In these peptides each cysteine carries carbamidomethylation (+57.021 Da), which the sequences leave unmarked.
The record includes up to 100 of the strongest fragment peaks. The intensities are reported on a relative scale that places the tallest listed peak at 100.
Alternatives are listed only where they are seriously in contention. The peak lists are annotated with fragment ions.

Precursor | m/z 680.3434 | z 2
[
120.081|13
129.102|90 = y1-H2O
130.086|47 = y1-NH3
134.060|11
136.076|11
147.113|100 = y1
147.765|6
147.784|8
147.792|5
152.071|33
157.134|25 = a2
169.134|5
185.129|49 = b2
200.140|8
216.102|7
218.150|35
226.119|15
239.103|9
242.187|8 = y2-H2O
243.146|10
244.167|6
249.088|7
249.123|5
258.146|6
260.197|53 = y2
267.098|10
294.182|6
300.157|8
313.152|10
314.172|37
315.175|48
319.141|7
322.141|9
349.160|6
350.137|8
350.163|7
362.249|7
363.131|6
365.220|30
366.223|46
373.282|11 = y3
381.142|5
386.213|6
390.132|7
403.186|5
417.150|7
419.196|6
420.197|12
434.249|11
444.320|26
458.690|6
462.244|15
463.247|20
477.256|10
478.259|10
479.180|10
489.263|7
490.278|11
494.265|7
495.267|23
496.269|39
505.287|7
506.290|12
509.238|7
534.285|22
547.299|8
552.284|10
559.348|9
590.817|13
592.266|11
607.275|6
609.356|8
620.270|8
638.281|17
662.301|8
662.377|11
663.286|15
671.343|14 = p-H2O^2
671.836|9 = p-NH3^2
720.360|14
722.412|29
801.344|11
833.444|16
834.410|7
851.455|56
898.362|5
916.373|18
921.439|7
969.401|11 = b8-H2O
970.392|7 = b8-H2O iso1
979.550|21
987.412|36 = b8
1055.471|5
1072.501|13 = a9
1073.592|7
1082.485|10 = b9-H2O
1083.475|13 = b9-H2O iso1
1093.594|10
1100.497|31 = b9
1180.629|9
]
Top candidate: ALMLIT[+79.9663]S[+79.9663]PIIK
Posterior probability: 0.99
Modifications: phosphorylation on T6 and phosphorylation on S7 | Molecular formula: C56H104N12O20P2S | Error: +2.7 ppm | Intensity explained: 33% | Precursor neutral mass: 1358.672 Da | Order taken from the database: A1-L2, M3-P8

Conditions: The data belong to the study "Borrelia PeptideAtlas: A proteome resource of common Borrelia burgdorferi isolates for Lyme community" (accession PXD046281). The sample under study is from Borreliella burgdorferi. Sample details: run type: fraction series; strain: B31-5A4; extract: total proteome, high pH reversed-phase fractionation; fraction: fraction 13.